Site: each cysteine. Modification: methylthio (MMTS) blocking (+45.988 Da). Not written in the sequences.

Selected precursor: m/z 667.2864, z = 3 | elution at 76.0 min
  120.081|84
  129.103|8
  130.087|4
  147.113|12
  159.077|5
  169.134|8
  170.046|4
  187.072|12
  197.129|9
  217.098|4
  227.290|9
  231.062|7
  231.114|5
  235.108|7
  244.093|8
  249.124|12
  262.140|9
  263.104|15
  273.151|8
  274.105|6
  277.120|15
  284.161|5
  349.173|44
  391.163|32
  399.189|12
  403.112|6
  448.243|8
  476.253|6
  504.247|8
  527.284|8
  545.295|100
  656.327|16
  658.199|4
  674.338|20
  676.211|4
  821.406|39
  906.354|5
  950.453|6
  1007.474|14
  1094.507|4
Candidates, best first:
1. FDQIGDDDSGEFEPVSDK (very high)
PTMs: none
Molecular formula: C85H122N20O36
Monoisotopic mass: 1998.8331 Da
Precursor mass error: +2.2 ppm
Backbone bonds with an ion: 13 of 17
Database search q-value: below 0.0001
Precursor neutral mass: 1998.837 Da
Order taken from the database: F1-D2, G5-D8
Labelled peaks: 120.08 Imm-F | 129.10 y1-18 | 130.09 y1-17 | 147.11 y1 | 159.08 internal GE-28 | 169.13 internal PV-28 | 187.07 internal GE | 197.13 internal PV | 231.06 internal DD | 235.11 a2 | 244.09 internal DQ | 249.12 internal EF-28 | 262.14 y2 | 263.10 b2 | 273.15 y5^2 | 274.11 internal SGE | 277.12 internal EF | 284.16 internal PVS | 349.17 y3 | 391.16 b3 | 399.19 internal PVSD | 403.11 internal GDDD | 448.24 y4 | 476.25 a4 | 504.25 b4 | 527.28 y5-18 | 545.30 y5 | 656.33 y6-18 | 674.34 y6 | 821.41 y7 | 906.35 b8 | 950.45 y8 | 1007.47 y9 | 1094.51 y10

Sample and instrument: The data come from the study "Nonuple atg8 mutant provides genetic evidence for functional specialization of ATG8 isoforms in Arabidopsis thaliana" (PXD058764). Taxon: Arabidopsis thaliana. Sample details: strain: Col-0; material: seedlings, 7-day-old; extract: streptavidin pull-down of biotinylated proteins, on-bead trypsin digest. The protein sample was treated with trypsin for digestion. Instrument: Orbitrap Exploris 480 (fragmentation by HCD).